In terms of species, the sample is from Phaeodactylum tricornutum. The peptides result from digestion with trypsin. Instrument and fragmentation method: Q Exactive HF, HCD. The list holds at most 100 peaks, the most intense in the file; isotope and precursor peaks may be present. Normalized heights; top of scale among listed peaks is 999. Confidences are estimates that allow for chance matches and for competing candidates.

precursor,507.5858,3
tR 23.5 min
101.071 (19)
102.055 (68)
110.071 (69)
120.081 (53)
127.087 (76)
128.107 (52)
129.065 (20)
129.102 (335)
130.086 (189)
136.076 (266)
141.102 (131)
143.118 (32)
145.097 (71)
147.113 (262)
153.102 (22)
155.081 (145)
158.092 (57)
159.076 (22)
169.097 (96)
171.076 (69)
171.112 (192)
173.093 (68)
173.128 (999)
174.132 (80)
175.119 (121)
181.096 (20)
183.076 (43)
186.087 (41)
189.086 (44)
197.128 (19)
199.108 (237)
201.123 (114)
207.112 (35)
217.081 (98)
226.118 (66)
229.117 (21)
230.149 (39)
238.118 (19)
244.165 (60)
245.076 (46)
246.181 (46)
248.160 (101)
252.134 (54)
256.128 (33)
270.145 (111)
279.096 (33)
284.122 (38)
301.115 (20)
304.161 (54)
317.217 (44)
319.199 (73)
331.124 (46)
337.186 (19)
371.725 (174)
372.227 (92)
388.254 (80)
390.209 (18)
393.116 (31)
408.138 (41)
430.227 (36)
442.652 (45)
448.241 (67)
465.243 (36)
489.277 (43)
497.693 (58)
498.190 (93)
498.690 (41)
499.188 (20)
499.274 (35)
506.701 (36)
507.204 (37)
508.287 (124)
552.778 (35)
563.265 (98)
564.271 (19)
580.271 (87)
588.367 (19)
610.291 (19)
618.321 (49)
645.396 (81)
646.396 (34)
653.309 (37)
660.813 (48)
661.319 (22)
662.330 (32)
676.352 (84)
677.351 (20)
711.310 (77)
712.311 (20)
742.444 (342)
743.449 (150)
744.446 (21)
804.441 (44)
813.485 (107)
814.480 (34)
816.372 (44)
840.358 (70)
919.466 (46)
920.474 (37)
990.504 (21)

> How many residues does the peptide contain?
Length: 14 residues.

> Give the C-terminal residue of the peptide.
That is lysine (K).

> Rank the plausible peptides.
SLTDNADKLDEATK
ID confidence: 0.99

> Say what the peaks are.
147.113 is y1; 248.160 is y2; 319.199 is y3; 448.241 is y4; 563.265 is y5; 676.352 is y6; 804.441 is y7; 919.466 is y8; 990.504 is y9; 552.778 is y10 2+; 610.291 is y11 2+; 660.813 is y12 2+; 201.123 is b2; 129.102 is y1-H2O; 130.086 is y1-NH3; 230.149 is y2-H2O; 430.227 is y4-H2O; 173.128 is a2; 301.115 is int(DNA); 331.124 is int(TDN); 102.055 is imm(E); 174.132 is a2 isotope; 564.271 is y5 isotope; 661.319 is y12 2+ isotope; 677.351 is y6 isotope; 920.474 is y8 isotope
Probably mixed in: TPAPGTVAGLK/2 at m/z 506.30, with 199.108 is b2; 270.145 is b3; 317.217 is y3; 388.254 is y4; 588.367 is y6; 742.444 is y8; 813.485 is y9